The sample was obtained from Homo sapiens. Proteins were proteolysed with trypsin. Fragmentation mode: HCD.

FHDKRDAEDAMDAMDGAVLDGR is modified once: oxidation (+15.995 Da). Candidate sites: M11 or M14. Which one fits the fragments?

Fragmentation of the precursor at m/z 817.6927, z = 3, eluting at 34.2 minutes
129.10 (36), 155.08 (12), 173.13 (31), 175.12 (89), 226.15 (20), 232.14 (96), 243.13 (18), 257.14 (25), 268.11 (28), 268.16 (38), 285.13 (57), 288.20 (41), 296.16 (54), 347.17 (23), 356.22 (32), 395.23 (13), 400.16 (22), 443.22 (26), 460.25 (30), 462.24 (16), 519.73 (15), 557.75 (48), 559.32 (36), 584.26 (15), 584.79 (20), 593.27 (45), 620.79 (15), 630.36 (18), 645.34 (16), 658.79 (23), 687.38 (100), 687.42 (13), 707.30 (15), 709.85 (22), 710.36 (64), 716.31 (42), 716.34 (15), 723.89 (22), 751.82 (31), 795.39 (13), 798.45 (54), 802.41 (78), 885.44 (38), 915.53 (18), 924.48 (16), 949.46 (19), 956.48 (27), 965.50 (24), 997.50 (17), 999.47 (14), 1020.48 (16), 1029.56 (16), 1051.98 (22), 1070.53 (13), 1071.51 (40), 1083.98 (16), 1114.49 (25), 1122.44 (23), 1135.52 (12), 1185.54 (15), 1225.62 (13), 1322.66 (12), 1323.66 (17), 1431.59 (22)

The residue carrying it is M14: FHDKRDAEDAMDAM[Oxidation]DGAVLDGR. For b11++ at 658.79, b12++ at 716.31 and b13++ at 751.82, M14 gives a match and placement on M11 gives none.

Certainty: 0.99
Fragment matches: [(175.12, "y1+ +R"), (232.14, "y2+ +G"), (347.17, "y3+ +D"), (460.25, "y4+ +L"), (559.32, "y5+ +V"), (630.36, "y6+ +A"), (687.38, "y7+ +G"), (802.41, "y8+ +D"), (1020.48, "y10+ +AM[Oxidation]"), (1083.98, "y20++"), (285.13, "b2+ +FH"), (400.16, "b3+ +D"), (999.47, "b8+"), (1114.49, "b9+ +D"), (557.75, "b9++"), (593.27, "b10++ +A"), (658.79, "b11++ +M"), (1431.59, "b12+ +D"), (716.31, "b12++"), (751.82, "b13++ +A"), (443.22, "y4-NH3+"), (885.44, "y9-CH4SO+"), (956.48, "y10-CH4SO+"), (1071.51, "y11-CH4SO+"), (1051.98, "y20-CH4SO++"), (584.26, "b10-H2O++"), (707.30, "b12-H2O++"), (257.14, "a2+")]